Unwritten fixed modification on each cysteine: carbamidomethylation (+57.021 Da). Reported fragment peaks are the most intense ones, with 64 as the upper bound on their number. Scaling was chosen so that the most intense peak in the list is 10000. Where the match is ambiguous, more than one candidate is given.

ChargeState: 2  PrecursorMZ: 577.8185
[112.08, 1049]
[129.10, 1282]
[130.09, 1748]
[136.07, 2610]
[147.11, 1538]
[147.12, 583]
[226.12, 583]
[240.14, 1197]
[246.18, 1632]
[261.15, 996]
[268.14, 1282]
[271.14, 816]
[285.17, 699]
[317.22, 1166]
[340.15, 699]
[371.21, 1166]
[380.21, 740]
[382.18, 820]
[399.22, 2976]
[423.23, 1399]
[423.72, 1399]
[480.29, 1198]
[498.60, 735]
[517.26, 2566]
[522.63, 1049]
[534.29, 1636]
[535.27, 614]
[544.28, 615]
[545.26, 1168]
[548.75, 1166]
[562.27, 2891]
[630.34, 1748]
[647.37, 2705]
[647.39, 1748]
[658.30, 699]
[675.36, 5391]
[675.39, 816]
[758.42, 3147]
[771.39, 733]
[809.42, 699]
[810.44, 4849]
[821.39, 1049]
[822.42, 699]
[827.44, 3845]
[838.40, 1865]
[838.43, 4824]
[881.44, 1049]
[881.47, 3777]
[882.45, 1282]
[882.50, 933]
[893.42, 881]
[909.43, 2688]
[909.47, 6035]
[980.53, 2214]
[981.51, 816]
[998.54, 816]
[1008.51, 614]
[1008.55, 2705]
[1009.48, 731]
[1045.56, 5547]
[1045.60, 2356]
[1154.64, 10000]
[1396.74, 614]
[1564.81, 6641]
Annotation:
| m/z | ion |
|---|---|
| 909.47 | b(7) |
| 675.36 | b(5) |
| 838.43 | b(6) |
| 399.22 | b(3) |
| 562.27 | b(4) |
| 136.07 | immonium Y |
| 980.53 | a(8) |
| 130.09 | y(1)-NH3 |
| 246.18 | y(2) |
| 268.14 | b(2)-NH3 |
| 317.22 | y(3) |
| 371.21 | a(3) |
| 821.39 | b(6)-NH3 |
| 382.18 | b(3)-NH3 |
| 981.51 | y(8)-NH3 |
| 998.54 | y(8) |
| 285.17 | b(2) |
| 1008.51 | b(8) |
Best hit: RQNYLYAVK
Confidence: 99%
Mods: none
Calculated monoisotopic mass: 1153.6244 Da
Share of listed intensity explained: 31%
Backbone bonds with an ion: 8 of 8
Protein match: NADH dehydrogenase [ubiquinone] 1 subunit C2 (Ndufc2, Q9CQ54)
Position in protein: 78-86
Organism: Mus musculus
Precursor neutral mass: 1153.622 Da

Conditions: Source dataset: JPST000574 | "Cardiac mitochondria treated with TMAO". The analysed material came from Mus musculus. Sample conditions: run type: fraction series; material: cardiac mitochondria; extract: SDS-PAGE in-gel tryptic digest. Digested with trypsin. Tandem mass spectra were obtained on TripleTOF 5600.